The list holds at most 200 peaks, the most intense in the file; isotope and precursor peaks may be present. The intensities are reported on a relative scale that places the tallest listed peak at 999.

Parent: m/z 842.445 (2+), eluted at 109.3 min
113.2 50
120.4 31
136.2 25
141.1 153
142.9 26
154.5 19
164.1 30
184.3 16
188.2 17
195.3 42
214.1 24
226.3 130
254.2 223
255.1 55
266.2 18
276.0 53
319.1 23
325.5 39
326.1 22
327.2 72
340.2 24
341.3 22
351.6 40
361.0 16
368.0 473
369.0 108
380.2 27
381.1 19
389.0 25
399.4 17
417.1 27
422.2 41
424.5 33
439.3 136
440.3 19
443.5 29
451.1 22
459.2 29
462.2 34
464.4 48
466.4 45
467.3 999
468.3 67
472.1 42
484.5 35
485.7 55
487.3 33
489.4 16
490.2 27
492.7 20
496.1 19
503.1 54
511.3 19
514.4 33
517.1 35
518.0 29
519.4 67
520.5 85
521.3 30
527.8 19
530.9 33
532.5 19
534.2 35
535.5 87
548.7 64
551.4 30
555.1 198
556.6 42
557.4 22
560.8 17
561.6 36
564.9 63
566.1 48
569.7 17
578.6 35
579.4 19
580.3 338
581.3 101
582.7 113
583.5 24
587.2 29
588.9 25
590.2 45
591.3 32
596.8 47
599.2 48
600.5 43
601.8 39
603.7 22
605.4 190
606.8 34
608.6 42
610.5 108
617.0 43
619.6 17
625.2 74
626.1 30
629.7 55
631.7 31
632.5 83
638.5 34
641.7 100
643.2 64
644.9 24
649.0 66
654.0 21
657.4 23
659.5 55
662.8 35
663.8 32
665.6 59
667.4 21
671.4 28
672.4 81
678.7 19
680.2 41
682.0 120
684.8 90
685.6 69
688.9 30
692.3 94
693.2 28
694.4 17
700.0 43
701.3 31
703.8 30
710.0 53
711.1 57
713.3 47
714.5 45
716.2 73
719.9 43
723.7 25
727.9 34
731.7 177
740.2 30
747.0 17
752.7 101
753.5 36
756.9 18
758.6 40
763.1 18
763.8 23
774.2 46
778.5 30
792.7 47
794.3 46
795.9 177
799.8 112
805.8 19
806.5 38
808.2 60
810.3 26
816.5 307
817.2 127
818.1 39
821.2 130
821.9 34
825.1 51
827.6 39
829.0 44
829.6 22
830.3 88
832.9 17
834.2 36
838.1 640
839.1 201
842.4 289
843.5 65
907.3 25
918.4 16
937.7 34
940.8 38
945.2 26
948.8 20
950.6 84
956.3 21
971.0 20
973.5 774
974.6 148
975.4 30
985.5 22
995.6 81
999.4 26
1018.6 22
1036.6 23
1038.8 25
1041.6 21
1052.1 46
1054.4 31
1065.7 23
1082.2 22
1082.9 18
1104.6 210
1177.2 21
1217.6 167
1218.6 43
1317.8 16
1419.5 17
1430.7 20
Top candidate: (carb)-PINVLMPALSPTMEK
Est. probability: 90%
Modifications: carbamylation on the N-terminus; Formula: C74H126N18O22S2; Theoretical neutral mass: 1682.8736 Da; Backbone bonds with an ion: 8 of 14; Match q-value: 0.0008; Measured neutral mass: 1682.875 Da
Explained peaks:
mz,ion
605.4,y5
692.3,y6
973.5,y9
1104.6,y10
1217.6,y11
1430.7,y13
141.1,b1
254.2,b2
368.0,b3
467.3,b4
580.3,b5
490.2,y4-H2O
226.3,a2
340.2,a3
439.3,a4
369.0,b3 isotope
468.3,b4 isotope
581.3,b5 isotope
693.2,y6 isotope
1218.6,y11 isotope

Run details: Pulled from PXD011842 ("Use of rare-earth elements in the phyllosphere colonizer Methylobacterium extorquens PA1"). The material is from Methylorubrum extorquens PA1. Sample details: strain: PA1; material: bacterial cells; setting: in planta (Arabidopsis thaliana phyllosphere). The digestion used trypsin. Mass spectrometer Orbitrap Fusion, fragmentation HCD. Fragment masses are of low resolution, good to about 0.5 m/z.